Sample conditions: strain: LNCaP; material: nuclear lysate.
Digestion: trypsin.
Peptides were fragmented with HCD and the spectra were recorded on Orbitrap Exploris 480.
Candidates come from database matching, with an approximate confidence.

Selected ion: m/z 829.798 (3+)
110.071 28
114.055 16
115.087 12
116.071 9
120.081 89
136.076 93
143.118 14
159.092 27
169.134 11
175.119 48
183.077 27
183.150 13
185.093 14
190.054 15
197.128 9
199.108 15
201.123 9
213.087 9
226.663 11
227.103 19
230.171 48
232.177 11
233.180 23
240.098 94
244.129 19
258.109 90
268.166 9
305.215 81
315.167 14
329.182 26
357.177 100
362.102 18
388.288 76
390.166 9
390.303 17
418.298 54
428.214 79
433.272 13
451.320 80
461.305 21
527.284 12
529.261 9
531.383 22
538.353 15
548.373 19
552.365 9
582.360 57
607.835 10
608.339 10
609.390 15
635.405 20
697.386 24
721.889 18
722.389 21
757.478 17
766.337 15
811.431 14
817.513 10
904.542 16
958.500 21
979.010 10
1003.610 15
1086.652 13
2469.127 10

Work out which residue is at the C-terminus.
Lysine, i.e. K.

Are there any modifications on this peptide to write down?
Yes, it has acetylation on the N-terminus, a TMTpro tag on K12 and a TMTpro tag on K18.

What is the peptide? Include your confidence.
* [Acetyl]-ASGVAVSDGVIK[TMTpro]VFNDMK[TMTpro] - very strong, 99%

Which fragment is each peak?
[(357.177, "b4"), (240.098, "b3-18"), (258.109, "b3"), (120.081, "imm. F"), (305.215, "tag ion"), (451.320, "y1"), (428.214, "b5"), (582.360, "y2"), (183.077, "b2-18"), (329.182, "a4"), (697.386, "y3"), (958.500, "y5"), (244.129, "int(SGV)"), (114.055, "b1"), (811.431, "y4"), (315.167, "int(SGVA)"), (527.284, "b6")]

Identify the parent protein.
Cofilin-1 (CFL1, P23528), residues 2 to 19.

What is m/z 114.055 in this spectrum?
m/z 114.055 corresponds to b1, i.e. the first residue (A), charge 1+.

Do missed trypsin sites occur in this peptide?
The number of missed sites is 1: after K12.

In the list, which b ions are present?
b1, b3, b4, b5 and b6.